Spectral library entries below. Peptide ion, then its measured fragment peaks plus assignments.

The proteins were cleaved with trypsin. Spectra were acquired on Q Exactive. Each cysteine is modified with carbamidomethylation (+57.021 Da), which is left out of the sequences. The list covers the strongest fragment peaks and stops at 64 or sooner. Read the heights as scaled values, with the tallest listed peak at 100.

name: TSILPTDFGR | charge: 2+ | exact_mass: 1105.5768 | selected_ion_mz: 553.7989
m/z (Th)	int	assignment
692.337	100	y6
1237.704	27
1288.584	26
805.420	26	y7
911.504	19
1124.618	19
284.159	18	b3-H2O
1350.785	15
1025.552	14
379.209	13	y3
880.491	12
918.504	9	y8
871.488	8
157.134	7
959.390	7
199.181	7
714.339	7
302.172	7	b3
1072.471	6
966.421	5
189.087	5	b2
779.407	5
843.472	5
703.403	5
1191.536	4
175.119	4	y1
861.410	4
696.404	4
774.435	4
169.097	4
846.305	4
616.292	4
595.283	4	y5
731.314	4
799.358	3
974.491	3
215.139	3
227.175	3
207.113	3
697.313	3
686.280	3
807.379	3
371.229	3
297.156	3
674.328	2	y6-H2O
187.144	2
644.297	2
447.744	2
733.223	2
680.285	2
894.478	2
625.371	2
504.766	2
201.124	2
387.430	2
931.392	2
702.414	2
797.429	2
892.487	2
441.180	2
185.129	2
266.162	2
666.321	2
237.135	2
Posterior probability: 0.99

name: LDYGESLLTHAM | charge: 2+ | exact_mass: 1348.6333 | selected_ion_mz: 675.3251
m/z (Th)	int	assignment
136.076	100	Y immonium
358.154	40	y3
958.468	34	y9
459.202	29	y4
772.403	27	y7
229.119	24	b2
201.123	23	a2
1121.528	19	y10
239.114	18	internal TH
572.286	18	y5
110.072	18	H immonium
901.443	15	y8
809.417	15
221.092	14	y2
183.113	14
209.104	13	internal HA
1236.554	11	y11
623.350	11
310.151	10	internal THA
251.103	10	internal DY-CO
685.372	9	y6
350.135	8	internal YGE
720.367	8
120.081	7
738.381	7
129.102	7
883.432	7	y8-H2O
352.198	7	internal LTH
185.165	6
198.760	6
187.144	5	internal LT-CO
119.049	5
193.098	5
847.446	5
940.462	5	y9-H2O
187.072	5	internal GE
102.056	4	E immonium
279.098	4	internal DY
534.305	4
748.377	4
552.315	4
336.120	4	internal DYG
215.140	4	internal LT
423.236	4	internal LTHA
972.478	4
274.104	3	internal GES
781.420	3
752.395	3
710.383	3
754.394	3	y7-H2O
227.175	3	internal LL
524.320	3
334.189	3	internal LTH-H2O
211.120	3	internal TH-CO
213.160	3
663.349	3
150.059	3	y1
157.134	2
595.359	2
437.168	2	internal YGES
199.181	2	internal LL-CO
536.322	2
159.092	2
605.344	2
Posterior probability: 0.99

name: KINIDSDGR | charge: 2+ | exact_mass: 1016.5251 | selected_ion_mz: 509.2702
m/z (Th)	int	assignment
776.354	100	y7
129.102	80
84.082	72	K-NH3 immonium
232.141	45	y2
889.439	41	y8
549.227	25	y5
434.200	19	y4
95.061	16
86.097	16	L/I immonium
662.308	13	y6
197.165	13
759.329	12	y7-NH3
451.303	12	b4-H2O
671.347	10
175.119	9	y1
770.416	9
481.315	9
230.635	9
422.277	9
122.072	8
101.108	8	a1
130.086	8
147.113	8
232.076	7
756.343	6
72.081	6
89.072	6
228.135	6	internal IN
381.214	5
392.194	5
102.055	5
224.177	5	b2-H2O
900.414	5
339.204	5	b3-NH3
158.093	5	y1-NH3
263.152	4
110.072	4
200.140	4	internal IN-CO
242.187	4	b2
240.135	4
817.503	3
760.459	3
627.297	3
136.076	3
84.045	3
441.319	3
311.209	3
899.422	3
363.187	3
816.402	3
862.410	3
503.266	3
353.220	2
500.758	2	precursor-NH3^2
235.157	2
460.264	2
264.135	2
558.265	2
844.399	2
120.081	2
850.430	2
204.080	2
258.145	2
631.339	2
Posterior probability: 0.99